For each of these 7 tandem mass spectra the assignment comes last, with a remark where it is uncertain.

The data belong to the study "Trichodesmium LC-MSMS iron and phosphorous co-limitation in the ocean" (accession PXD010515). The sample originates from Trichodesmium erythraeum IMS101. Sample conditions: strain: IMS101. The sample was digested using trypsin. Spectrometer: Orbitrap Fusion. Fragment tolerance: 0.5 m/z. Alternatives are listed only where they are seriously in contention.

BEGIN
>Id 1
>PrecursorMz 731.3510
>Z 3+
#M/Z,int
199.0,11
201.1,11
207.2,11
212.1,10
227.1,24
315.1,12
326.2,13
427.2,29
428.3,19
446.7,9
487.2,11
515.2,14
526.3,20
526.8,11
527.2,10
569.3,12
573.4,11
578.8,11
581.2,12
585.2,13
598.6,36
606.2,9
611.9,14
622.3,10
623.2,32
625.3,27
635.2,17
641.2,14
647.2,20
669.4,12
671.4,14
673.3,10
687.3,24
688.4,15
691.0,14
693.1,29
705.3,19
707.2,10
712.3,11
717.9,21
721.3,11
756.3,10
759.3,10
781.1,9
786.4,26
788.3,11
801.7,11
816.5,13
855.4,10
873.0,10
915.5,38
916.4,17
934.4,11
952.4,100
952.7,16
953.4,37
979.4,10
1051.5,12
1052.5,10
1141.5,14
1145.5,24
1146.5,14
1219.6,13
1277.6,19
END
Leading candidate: KANSASQVEPEVPVDDYDTK
Est. probability: 0.99
Fragment assignments: 952.4 is y8 | 915.5 is b9 or b17^2 | 786.4 is b8 | 687.3 is b7 | 526.3 is y4 | 1277.6 is y11 | 1141.5 is b11 | 641.2 is y5 | 611.9 is b12-H2O^2 | 669.4 is b13^2 or b7-H2O | 1051.5 is y9 | 934.4 is y8-H2O | 201.1 is b4^2 | 756.3 is y6 | 1052.5 is y9 isotope | 855.4 is y7

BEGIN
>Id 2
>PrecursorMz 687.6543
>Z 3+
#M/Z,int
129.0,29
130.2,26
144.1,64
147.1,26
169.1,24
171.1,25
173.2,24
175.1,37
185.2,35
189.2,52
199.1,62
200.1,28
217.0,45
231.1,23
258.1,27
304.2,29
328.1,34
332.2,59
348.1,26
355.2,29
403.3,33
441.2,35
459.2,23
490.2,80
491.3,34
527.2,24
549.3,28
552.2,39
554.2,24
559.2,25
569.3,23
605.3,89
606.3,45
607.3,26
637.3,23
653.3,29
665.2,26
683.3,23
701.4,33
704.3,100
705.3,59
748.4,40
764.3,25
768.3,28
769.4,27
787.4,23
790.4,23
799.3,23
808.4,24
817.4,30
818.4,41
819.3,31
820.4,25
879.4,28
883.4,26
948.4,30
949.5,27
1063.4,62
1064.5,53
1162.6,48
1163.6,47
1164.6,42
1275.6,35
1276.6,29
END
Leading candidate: DTETSN[Deamidated]HLVDMIVDSAGQK
Est. probability: 0.80
Fragment assignments: 704.3 is y7 | 605.3 is y6 | 490.2 is y5 | 1063.4 is y10 | 199.1 is b2-H2O | 332.2 is y3 | 705.3 is y7 isotope | 1064.5 is y10 isotope | 189.2 is a2 | 1162.6 is y11 | 217.0 is b2 | 606.3 is y6 isotope | 1275.6 is y12 | 491.3 is y5 isotope | 403.3 is y4 | 948.4 is y9 | 817.4 is y8 | 1276.6 is y12 isotope | 129.0 is y1-H2O | 768.3 is b7-H2O | 258.1 is y2-NH3 | 147.1 is y1 | 764.3 is y14^2 | 808.4 is y15^2

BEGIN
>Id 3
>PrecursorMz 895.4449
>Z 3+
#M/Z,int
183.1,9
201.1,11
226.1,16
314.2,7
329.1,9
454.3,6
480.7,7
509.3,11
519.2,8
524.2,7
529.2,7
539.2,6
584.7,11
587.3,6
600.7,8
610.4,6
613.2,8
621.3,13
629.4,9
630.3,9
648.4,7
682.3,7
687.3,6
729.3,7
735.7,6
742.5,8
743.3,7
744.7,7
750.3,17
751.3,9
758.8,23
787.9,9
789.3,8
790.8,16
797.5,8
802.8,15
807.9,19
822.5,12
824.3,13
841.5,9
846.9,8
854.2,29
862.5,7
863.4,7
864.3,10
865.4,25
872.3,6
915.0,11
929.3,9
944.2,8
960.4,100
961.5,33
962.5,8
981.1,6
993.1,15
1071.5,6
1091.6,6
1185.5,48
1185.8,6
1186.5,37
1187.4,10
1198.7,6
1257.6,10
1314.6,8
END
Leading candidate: AKDTIVLTN[Deamidated]GENIEPQPIENAC[Carbamidomethyl]TR
Est. probability: 0.70
Next best: AKDTIVLTNGEN[Deamidated]IEPQPIENAC[Carbamidomethyl]TR (prob. 0.10)
Fragment assignments for the first candidate: 960.4 is y8 | 1185.5 is y10 | 961.5 is y8 isotope | 750.3 is y6 | 621.3 is y5 | 864.3 is y15^2 | 1257.6 is b12 | 183.1 is b2-NH3 | 629.4 is b12^2 | 751.3 is y6 isotope | 1314.6 is y11 | 863.4 is y7 | 480.7 is y8^2 | 529.2 is b5 | 1071.5 is y9-NH3 | 610.4 is b6-H2O | 1185.8 is y21^2

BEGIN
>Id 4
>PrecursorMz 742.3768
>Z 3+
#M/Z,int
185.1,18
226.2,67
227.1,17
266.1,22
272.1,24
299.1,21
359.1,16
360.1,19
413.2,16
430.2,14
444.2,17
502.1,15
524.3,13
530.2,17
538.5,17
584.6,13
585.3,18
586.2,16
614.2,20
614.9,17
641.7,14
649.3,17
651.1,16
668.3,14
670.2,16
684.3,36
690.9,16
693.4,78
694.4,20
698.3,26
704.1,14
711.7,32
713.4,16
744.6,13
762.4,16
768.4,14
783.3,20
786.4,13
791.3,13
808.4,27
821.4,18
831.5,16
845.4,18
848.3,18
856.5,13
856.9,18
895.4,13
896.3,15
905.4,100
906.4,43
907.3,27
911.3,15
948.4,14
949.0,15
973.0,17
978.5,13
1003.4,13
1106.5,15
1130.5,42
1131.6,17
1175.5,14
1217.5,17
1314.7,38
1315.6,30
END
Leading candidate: HQM[Oxidation]TAVVQPSPKPN[Deamidated]SGNFLR
Est. probability: 0.75
Next best: HQM[Oxidation]TAVVQPSPKPNSGN[Deamidated]FLR (prob. 0.15)
Fragment assignments for the first candidate: 905.4 is y8 | 693.4 is y6 | 906.4 is y8 isotope | 1130.5 is y10 | 1314.7 is y12 | 684.3 is b6 | 1315.6 is y12 isotope | 808.4 is y7 | 266.1 is b2 | 783.3 is b7 | 694.4 is y6 isotope | 821.4 is y15^2 | 585.3 is b5 | 856.9 is y16^2 | 1131.6 is y10 isotope | 1217.5 is y11 | 413.2 is b3 | 911.3 is b8 | 791.3 is y7-NH3

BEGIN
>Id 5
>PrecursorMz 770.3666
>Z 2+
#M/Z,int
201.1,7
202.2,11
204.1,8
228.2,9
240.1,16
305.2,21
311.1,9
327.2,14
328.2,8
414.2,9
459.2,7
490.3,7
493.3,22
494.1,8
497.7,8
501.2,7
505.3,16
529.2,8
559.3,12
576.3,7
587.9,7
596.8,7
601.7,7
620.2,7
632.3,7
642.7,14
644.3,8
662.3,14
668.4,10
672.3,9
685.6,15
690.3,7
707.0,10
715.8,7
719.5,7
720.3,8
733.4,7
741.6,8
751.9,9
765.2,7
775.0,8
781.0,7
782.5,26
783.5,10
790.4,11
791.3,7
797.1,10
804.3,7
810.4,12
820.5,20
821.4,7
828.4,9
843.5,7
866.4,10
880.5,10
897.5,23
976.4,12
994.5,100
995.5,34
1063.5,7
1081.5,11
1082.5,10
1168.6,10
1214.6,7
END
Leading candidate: GSINSSPN[Deamidated]NYSITGK
Est. probability: 0.80
Next best: GSINSSPNN[Deamidated]YSITGK (prob. 0.20)
Fragment assignments for the first candidate: 994.5 is y9 | 995.5 is y9 isotope | 782.5 is y7 | 897.5 is y8 | 305.2 is y3 | 240.1 is b3-H2O | 505.3 is y5 | 1081.5 is y10 | 783.5 is y7 isotope | 1168.6 is y11 | 668.4 is y6 | 880.5 is y8-NH3 | 497.7 is y9^2 | 529.2 is b6-NH3 | 204.1 is y2 | 459.2 is b5 | 1063.5 is y10-H2O

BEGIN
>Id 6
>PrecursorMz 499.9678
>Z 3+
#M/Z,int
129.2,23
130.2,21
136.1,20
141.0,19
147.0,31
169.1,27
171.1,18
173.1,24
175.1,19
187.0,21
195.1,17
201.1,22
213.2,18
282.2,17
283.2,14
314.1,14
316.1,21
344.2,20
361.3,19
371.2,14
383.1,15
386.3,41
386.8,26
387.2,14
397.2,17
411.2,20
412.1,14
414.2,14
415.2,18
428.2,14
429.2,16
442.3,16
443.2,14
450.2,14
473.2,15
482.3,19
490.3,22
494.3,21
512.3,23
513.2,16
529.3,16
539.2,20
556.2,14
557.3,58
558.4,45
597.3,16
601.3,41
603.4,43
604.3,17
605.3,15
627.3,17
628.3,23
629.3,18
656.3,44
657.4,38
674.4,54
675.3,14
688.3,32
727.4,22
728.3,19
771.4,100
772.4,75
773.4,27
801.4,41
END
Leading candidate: KISVEVAPALETIK
Est. probability: 0.99
Fragment assignments: 771.4 is y7 | 557.3 is b5 | 674.4 is y6 | 656.3 is b6 | 603.4 is y5 | 386.3 is y7^2 | 147.0 is y1 | 727.4 is b7 | 490.3 is y4 | 494.3 is p-H2O^3 | 411.2 is b4-NH3 | 344.2 is y3-NH3 | 361.3 is y3 | 604.3 is y5 isotope | 529.3 is a5 | 473.2 is y4-NH3 | 428.2 is b4 | 675.3 is y6 isotope

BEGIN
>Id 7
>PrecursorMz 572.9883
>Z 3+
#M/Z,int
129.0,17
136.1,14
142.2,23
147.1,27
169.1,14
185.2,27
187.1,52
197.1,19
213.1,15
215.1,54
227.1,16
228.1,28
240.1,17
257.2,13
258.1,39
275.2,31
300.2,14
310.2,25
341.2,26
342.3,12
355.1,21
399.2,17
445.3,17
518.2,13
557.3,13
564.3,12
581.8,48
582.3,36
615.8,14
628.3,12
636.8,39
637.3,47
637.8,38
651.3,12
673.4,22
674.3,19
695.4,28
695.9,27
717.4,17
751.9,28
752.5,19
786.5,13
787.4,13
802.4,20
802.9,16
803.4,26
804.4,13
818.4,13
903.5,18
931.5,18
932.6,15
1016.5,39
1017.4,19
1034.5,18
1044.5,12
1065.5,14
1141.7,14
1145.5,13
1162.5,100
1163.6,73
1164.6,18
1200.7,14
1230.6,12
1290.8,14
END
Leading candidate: LTIVQPEQIVEAVQK plus a sodium ion in place of a proton (+21.982 Da), site not determined
Est. probability: 0.90
Fragment assignments: 1162.5 is y10 | 1163.6 is y10 isotope | 215.1 is b2 | 187.1 is a2 | 581.8 is y10^2 | 637.3 is b11^2 | 258.1 is y2-NH3 | 275.2 is y2 | 695.4 is y12^2 | 751.9 is y13^2 | 147.1 is y1 | 803.4 is b7 | 310.2 is b3-H2O | 673.4 is y6 | 802.4 is y14^2 | 197.1 is b2-H2O | 931.5 is b8 | 445.3 is y4 | 129.0 is y1-H2O | 300.2 is a3 | 1290.8 is y11 | 1065.5 is y9 | 786.5 is y7 | 804.4 is b7 isotope | 557.3 is y5-NH3 | 257.2 is y2-H2O | 1044.5 is b9